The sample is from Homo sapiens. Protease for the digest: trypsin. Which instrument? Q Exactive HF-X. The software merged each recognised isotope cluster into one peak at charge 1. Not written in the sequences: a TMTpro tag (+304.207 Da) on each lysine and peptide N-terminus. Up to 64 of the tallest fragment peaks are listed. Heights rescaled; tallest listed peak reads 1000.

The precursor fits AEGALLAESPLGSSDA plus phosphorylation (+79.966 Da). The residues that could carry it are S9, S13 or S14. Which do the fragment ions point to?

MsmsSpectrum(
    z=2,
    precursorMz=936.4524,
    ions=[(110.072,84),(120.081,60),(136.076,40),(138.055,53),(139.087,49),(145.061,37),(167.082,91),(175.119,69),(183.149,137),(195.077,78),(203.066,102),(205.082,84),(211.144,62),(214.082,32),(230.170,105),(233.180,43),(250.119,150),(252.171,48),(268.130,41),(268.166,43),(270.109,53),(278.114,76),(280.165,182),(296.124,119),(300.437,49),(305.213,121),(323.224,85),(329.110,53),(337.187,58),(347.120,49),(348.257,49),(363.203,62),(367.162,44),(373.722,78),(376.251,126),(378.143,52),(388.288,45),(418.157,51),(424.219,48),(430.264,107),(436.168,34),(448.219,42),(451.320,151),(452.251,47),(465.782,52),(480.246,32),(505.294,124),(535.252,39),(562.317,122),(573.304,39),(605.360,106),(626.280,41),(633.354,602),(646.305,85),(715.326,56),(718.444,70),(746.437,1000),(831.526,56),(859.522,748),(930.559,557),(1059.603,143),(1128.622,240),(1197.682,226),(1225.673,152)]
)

Compatible with y5+ at 436.168 and y7+ at 646.305: S9. Not compatible: S13. There is a fit between y5+ at 436.168 and y7+ at 646.305 and S9, and none between y5+ at 436.168 and y7+ at 646.305 and S14. Result: site S9, AEGALLAES[Phospho]PLGSSDA.

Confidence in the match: 99%
Peak annotations: int GS at 145.061; int PL-CO at 183.149; int SD at 203.066; y2+ at 205.082; int PL at 211.144; int PLG at 268.166; tag ion at 305.213; int GSSD at 347.120; a1+ at 348.257; b1+ at 376.251; int S[Phospho]PL at 378.143; y5-H2O+ at 418.157; y5+ at 436.168; b2+ at 505.294; b3+ at 562.317; a4+ at 605.360; b4+ at 633.354; y7+ at 646.305; y8-H3PO4+ at 715.326; a5+ at 718.444; b5+ at 746.437; a6+ at 831.526; b6+ at 859.522; b7+ at 930.559; b8+ at 1059.603; b9-H3PO4+ at 1128.622; b10-H3PO4+ at 1225.673